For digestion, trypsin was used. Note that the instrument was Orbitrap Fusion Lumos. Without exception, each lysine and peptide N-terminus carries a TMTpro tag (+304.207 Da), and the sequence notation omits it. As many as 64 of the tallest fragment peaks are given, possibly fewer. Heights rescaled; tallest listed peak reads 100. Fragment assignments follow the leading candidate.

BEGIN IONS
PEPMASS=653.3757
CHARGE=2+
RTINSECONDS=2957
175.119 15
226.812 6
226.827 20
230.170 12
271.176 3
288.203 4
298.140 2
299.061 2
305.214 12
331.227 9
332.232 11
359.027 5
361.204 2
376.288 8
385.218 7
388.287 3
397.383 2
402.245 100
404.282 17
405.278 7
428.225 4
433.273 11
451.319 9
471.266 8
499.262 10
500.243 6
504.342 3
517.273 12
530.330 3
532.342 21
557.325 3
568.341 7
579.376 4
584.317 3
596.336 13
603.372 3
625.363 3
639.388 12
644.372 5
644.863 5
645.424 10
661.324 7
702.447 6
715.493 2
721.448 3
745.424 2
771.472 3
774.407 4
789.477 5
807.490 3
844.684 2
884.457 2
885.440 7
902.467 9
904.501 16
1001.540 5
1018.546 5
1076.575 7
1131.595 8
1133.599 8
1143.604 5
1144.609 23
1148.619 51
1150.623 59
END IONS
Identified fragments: 175.12 y1, 288.20 y2, 402.25 y3, 517.27 y4, 661.32 y6, 774.41 y7, 902.47 y8, 404.28 b1, 532.34 b2, 645.42 b3, 702.45 b4, 789.48 b5, 904.50 b6, 1018.55 b7, 271.18 y2-NH3, 385.22 y3-NH3, 499.26 y4-H2O, 500.24 y4-NH3, 884.46 y8-H2O, 885.44 y8-NH3, 771.47 b5-H2O, 376.29 a1, 504.34 a2, 644.37 prec-H2O 2+, 644.86 prec-NH3 2+, 305.21 intact tag
Proposed sequence: VQIGSN(deam)NIR
Confidence: 0.99
Mods: deamidation on N6 | Elemental formula: C49[13C]7H97N15[15N]2O18 | Monoisotopic mass: 1304.7373 Da | Error: -0.3 ppm | Matched intensity: 47% | Backbone bonds with an ion: 8 of 8 | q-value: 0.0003 | Order not shown by the fragments: none